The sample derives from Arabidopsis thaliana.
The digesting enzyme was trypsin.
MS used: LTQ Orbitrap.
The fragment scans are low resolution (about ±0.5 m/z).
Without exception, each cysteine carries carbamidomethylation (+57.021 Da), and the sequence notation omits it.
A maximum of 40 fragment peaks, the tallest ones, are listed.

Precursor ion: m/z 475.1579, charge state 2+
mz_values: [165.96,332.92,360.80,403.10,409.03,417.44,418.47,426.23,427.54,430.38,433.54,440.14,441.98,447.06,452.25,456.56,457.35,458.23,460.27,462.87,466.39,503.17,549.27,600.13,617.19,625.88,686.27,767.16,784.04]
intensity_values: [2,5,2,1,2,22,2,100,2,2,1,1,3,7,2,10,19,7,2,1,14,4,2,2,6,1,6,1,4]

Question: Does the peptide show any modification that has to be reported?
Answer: Yes. Modification entry: phosphorylation on S6.

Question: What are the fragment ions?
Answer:
426.23,p-H3PO4^2
466.39,p-H2O^2
447.06,y3
686.27,b6-H3PO4
617.19,b5
332.92,y2
784.04,b6
503.17,b4

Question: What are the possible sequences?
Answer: {"SDNWNS[Phospho]F": "strong"}

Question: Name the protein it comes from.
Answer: Calcium-binding EF hand family protein (ATEH1, Q9LM78), residues 1013 to 1019; the same sequence is also encoded elsewhere (other genes: 4).

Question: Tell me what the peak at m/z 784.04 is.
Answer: m/z 784.04 corresponds to b6, i.e. the first 6 residues (SDNWNS), charge 1+.